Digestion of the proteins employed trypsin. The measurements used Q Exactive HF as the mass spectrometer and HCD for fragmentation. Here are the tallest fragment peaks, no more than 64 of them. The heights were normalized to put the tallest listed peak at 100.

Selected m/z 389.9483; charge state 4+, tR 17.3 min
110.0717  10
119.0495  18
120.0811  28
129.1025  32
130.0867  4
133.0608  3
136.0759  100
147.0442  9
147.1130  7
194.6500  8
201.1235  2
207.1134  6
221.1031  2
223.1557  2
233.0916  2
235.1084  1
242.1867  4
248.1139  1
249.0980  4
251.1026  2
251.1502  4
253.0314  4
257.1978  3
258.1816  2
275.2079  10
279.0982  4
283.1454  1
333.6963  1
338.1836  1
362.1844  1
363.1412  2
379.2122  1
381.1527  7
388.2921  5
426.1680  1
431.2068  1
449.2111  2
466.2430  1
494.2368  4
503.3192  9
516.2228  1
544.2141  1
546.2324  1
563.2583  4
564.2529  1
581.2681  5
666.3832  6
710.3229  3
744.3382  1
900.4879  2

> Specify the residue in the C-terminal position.
Lysine, i.e. K.

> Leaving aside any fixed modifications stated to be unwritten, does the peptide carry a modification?
No reportable modification.

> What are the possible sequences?
YDQHLSFYDLKK
ID confidence: secure
Alternatives: none close

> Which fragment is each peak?
immonium H = 110.0717, immonium F = 120.0811, y1-H2O = 129.1025, y1-NH3 = 130.0867, immonium Y = 136.0759, y1 = 147.1130, y3++ = 194.6500, int. LS = 201.1235, int. SF-CO = 207.1134, int. HL-CO = 223.1557, int. SF = 235.1084, int. LK = 242.1867, a2 = 251.1026, int. HL = 251.1502, y2-H2O = 257.1978, y2-NH3 = 258.1816, y2 = 275.2079, b2 = 279.0982, y5++ = 333.6963, int. HLS = 338.1836, int. QHL = 379.2122, int. DQH = 381.1527, y3 = 388.2921, int. FYD = 426.1680, int. QHLS = 466.2430, int. DQHL = 494.2368, y4 = 503.3192, a4 = 516.2228, b4 = 544.2141, y5 = 666.3832, b6 = 744.3382, y7 = 900.4879

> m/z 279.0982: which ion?
The ion b2 gives the peak at m/z 279.0982; it corresponds to the first 2 residues (YD), charge 1+.